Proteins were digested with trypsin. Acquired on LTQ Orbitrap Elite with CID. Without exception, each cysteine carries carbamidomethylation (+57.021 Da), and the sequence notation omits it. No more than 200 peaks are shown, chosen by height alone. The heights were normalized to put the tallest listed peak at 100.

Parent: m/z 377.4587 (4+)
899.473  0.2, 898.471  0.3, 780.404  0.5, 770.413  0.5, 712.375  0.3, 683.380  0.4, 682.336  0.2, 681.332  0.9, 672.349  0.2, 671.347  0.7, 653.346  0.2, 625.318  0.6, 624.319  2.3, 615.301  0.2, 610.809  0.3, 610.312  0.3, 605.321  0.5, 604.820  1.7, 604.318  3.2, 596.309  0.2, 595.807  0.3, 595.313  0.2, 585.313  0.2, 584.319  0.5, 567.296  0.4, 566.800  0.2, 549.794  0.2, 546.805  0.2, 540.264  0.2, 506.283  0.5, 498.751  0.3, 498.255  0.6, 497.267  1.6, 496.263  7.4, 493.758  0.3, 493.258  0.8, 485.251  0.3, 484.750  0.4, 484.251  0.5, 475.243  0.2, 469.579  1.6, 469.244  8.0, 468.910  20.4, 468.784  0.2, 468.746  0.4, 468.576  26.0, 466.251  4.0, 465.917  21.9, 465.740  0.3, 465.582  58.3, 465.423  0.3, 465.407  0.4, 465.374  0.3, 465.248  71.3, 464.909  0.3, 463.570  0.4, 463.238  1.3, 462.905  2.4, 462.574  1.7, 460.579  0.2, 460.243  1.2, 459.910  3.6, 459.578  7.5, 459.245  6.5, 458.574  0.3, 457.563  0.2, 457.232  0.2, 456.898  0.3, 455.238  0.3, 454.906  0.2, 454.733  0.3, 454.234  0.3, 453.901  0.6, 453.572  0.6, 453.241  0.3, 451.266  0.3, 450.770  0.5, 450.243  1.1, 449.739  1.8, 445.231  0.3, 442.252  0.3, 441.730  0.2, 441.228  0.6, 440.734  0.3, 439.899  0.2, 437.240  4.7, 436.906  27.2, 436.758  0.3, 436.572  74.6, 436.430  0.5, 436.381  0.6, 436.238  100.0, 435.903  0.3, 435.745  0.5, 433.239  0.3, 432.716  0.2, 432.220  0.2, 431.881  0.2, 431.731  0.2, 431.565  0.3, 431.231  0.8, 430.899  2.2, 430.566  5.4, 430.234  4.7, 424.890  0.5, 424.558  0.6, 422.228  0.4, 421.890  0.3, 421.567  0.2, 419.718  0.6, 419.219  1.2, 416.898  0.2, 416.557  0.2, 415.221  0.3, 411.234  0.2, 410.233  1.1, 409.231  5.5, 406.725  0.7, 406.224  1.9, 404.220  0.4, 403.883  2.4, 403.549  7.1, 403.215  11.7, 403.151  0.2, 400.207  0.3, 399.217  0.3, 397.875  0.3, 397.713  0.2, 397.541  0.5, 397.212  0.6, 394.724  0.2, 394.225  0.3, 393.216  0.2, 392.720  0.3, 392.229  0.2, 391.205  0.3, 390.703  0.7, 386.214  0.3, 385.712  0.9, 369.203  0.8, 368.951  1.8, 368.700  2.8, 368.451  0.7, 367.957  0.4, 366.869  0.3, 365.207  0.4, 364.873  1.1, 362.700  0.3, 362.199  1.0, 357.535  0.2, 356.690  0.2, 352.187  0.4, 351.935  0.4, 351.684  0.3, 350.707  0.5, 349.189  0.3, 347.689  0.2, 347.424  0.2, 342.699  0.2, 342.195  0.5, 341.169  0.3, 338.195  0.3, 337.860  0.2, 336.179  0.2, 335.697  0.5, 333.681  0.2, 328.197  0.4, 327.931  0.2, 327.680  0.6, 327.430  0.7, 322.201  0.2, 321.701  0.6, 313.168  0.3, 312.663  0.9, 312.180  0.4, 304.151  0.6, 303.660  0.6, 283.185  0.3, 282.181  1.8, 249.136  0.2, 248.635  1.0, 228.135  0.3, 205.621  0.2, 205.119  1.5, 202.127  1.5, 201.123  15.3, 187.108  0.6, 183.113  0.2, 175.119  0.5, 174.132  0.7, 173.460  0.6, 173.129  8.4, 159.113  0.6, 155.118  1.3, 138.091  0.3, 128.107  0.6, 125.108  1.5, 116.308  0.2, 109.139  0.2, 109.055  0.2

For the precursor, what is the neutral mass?
That works out to 1505.806 Da: (m/z − 1.00728) × 4.

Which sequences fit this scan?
{"LSVDRVNVQSPHR": "very strong"}

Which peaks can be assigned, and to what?
159.113 int SV-CO | 173.129 a2 | 174.132 a2 13C | 175.119 y1 | 183.113 b2-H2O | 187.108 int SV | 201.123 b2 | 202.127 b2 13C | 205.119 y3^2 | 205.621 y3^2 13C | 228.135 int VQ | 248.635 y4^2 | 249.136 y4^2 13C | 282.181 b3-H2O | 283.185 b3-H2O 13C | 303.660 y5-H2O^2 | 304.151 y5-NH3^2 | 312.180 y2 | 312.663 y5^2 | 327.430 y11^4 | 327.680 y11^4 13C | 327.931 y11^4 13C2 | 335.697 b6^2 | 349.189 y12^4 | 362.199 y6^2 | 362.700 y6^2 13C | 364.873 y9^3 | 365.207 y9^3 13C | 392.720 b7^2 | 397.212 b4-H2O | 403.215 y10^3 | 403.549 y10^3 13C | 403.883 y10^3 13C2 | 404.220 y10^3 13C3 | 409.231 y3 | 410.233 y3 13C | 411.234 y3 13C2 | 415.221 b4 | 419.219 y7^2 | 419.718 y7^2 13C | 436.238 y11^3 | 436.572 y11^3 13C | 436.906 y11^3 13C2 | 437.240 y11^3 13C3 | 442.252 b8^2 | 465.248 y12^3 | 485.251 int DRVN | 496.263 y4 | 497.267 y4 13C | 506.283 b9^2 | 546.805 y9^2 | 549.794 b10^2 | 595.313 y10-H2O^2 | 595.807 y10-NH3^2 | 596.309 y10-NH3^2 13C | 604.318 y10^2 | 604.820 y10^2 13C | 605.321 y10^2 13C2 | 624.319 y5 | 625.318 y5 13C